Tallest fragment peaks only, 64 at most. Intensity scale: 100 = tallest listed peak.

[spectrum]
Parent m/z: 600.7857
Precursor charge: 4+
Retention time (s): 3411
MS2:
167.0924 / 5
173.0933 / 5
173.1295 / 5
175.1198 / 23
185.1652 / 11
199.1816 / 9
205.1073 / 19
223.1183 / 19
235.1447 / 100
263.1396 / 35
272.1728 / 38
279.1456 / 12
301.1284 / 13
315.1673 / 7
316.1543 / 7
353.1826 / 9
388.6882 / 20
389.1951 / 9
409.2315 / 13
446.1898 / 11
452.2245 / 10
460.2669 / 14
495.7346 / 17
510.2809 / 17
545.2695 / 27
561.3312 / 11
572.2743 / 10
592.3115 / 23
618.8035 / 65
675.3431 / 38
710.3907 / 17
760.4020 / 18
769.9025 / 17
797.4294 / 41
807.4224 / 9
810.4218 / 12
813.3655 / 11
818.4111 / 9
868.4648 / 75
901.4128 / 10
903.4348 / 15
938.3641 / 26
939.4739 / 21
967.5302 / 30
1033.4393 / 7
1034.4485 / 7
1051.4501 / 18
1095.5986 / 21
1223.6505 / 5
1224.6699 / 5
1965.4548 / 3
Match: HYYSNTDGLIFVVDSNDRER
How sure: very strong, 99%
PTMs: none; Elemental formula: C104H154N30O36; Monoisotopic mass: 2399.1142 Da; Error: -0.2 ppm; Explained intensity: 32%; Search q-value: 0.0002; Protein match: ADP-ribosylation factor 1 (ARF1, Q7KQL3); Location: 80-99; Species: Plasmodium falciparum; Neutral mass: 2399.114 Da; Order not fixed by the main ion series: H1-Y2, Y3-D7, V13-D14, S15-D17, R18-E19
Peak labels:
  175.12 y1
  460.27 y3
  388.69 y6²⁺
  495.73 y8²⁺
  545.27 y9²⁺
  618.80 y10²⁺
  675.34 y11²⁺
  760.40 y13²⁺
  301.13 b2
  938.36 b8
  1051.45 b9
  279.15 y4-H2O²⁺
  446.19 b3-H2O
  1033.44 b9-H2O
  1034.45 b9-H2O iso1

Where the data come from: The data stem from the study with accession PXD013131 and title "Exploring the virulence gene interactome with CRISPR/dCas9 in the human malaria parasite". The specimen is from Plasmodium falciparum 3D7. Formaldehyde cross-linked ring-stage parasites, nuclear chromatin sonicated, anti-HA immunoprecipitation of dCas9-3HA, on-bead trypsin/LysC digestion, C18 StageTip desalting; nanoLC-MS/MS data-dependent label-free on Q Exactive HF-X. Enzyme: trypsin. Instrument and fragmentation method: Q Exactive HF-X, HCD.